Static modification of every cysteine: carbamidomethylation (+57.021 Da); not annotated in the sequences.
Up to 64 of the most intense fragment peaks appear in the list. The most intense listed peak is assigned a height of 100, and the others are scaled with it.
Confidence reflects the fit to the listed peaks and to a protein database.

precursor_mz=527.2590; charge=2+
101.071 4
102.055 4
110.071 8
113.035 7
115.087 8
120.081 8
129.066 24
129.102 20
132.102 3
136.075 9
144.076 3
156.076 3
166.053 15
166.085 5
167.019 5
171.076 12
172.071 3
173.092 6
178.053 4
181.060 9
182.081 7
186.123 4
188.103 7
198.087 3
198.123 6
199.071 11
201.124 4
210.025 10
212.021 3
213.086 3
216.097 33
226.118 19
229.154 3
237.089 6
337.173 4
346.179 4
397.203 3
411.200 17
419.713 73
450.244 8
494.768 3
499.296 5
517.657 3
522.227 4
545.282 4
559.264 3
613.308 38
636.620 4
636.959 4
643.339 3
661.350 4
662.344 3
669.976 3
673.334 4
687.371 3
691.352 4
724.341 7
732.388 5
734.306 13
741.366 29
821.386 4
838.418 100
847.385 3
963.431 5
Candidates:
1. TNPQYRQF, 0.99
Modifications: none | Chemical formula: C47H68N14O14 | Monoisotopic mass: 1052.5039 Da | Mass error: -0.5 ppm | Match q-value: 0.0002 | Species: Homo sapiens | Observed mass: 1052.503 Da
Fragment ions:
mz,ion
101.071,immonium Q
120.081,immonium F
136.075,immonium Y
166.085,y1
188.103,a2
198.087,b2-H2O
198.123,int(PQ-CO)
199.071,b2-NH3
216.097,b2
226.118,int(PQ)
411.200,y6-NH3++
419.713,y6++
450.244,y3
545.282,int(PQYR)
613.308,y4
724.341,y5-NH3
741.366,y5
821.386,y6-NH3
838.418,y6

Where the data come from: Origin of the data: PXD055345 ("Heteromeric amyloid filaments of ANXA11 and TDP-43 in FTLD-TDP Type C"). Source organism: Homo sapiens. The sample: material: prefrontal cortex, sarkosyl-insoluble filament extract; clinical group: FTLD-TDP type C; extract: sarkosyl-insoluble, chymotrypsin digest; fraction: 1. Enzymatic digestion was performed using chymotrypsin. MS/MS on Q Exactive Plus, fragmentation by HCD.